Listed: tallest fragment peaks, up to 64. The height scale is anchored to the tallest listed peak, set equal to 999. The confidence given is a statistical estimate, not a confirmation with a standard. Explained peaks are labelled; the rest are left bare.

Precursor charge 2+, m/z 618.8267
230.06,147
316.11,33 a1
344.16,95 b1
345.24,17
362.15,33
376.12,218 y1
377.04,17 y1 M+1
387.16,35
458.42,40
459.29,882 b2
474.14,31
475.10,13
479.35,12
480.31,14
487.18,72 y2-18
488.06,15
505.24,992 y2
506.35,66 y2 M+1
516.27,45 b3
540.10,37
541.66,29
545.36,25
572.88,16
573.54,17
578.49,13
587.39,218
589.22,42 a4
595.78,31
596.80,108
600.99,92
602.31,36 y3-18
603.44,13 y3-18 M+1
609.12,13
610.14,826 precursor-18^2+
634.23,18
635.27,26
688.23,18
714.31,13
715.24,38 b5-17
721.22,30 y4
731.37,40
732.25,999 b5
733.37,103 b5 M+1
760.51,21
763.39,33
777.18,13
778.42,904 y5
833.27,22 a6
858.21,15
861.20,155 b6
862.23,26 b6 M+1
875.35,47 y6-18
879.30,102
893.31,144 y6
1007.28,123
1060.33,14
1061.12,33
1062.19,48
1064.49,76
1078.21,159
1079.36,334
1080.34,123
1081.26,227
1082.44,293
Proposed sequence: [TMT6plex]-NDGTDEK[TMT6plex]
Chance of being right: 0.98
Other candidates: none
Mods: a TMT 6/10/11-plex tag on the N-terminus and a TMT 6/10/11-plex tag on K7 | Chemical formula: C45[13C]8H87N11[15N]2O20 | Calculated mass: 1235.6399 Da | From protein: ATP synthase F(1) complex subunit alpha, mitochondrial (Atp5f1a, Q03265) | Position in protein: 233-239 | Order not fixed by the main ion series: T4-D5

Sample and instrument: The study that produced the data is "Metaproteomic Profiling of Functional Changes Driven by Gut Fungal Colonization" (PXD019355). Biological source: Mus musculus. Recorded for this sample: material: jejunal tissue. Peptides were produced with trypsin as the protease. Acquisition: CID on Orbitrap Fusion Lumos. Fragment m/z values are accurate only to about 0.5.